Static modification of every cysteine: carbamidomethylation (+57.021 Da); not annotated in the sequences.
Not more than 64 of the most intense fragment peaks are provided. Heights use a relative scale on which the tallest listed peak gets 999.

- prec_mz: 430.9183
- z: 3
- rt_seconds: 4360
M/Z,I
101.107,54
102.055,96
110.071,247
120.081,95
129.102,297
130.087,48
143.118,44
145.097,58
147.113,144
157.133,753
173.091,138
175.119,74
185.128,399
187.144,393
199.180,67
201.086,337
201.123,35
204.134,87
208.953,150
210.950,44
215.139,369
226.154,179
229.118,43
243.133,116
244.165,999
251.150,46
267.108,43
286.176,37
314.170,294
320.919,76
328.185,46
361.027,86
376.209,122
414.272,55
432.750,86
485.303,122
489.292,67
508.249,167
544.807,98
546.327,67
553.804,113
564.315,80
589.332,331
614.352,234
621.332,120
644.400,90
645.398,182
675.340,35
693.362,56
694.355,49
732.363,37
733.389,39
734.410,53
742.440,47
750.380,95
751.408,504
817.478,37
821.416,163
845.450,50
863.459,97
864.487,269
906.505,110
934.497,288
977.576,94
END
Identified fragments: 147.113 is y1 +K, 244.165 is y2 +P, 414.272 is y4 +GL, 485.303 is y5 +A, 614.352 is y6 +E, 751.408 is y7 +H, 376.209 is y7(2+), 864.487 is y8 +L, 432.750 is y8(2+), 977.576 is y9 +I, 489.292 is y9(2+), 589.332 is y11(2+) +AE, 185.128 is b2 +IA, 314.170 is b3 +E, 934.497 is b9, 129.102 is y1-H2O, 130.087 is y1-NH3, 226.154 is y2-H2O, 544.807 is y10-H2O(2+), 157.133 is a2, 286.176 is a3, 906.505 is a9, 173.091 is internal AE-CO, 201.086 is internal AE, 215.139 is internal EI-CO, 243.133 is internal EI, 251.150 is internal LH, 267.108 is internal HE, 101.107 is immonium K, 102.055 is immonium E, 110.071 is immonium H
Suggested sequence: IAEILHEAGLPK
How sure: 99%
Chemical formula: C59H99N15O17
Error: -1.0 ppm
Intensity explained: 71%
Backbone bonds with an ion: 11 of 11
Observed mass: 1289.733 Da

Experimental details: Proteins were cut into peptides with trypsin. Instrument used: Orbitrap Exploris 480. Fragmentation used: HCD.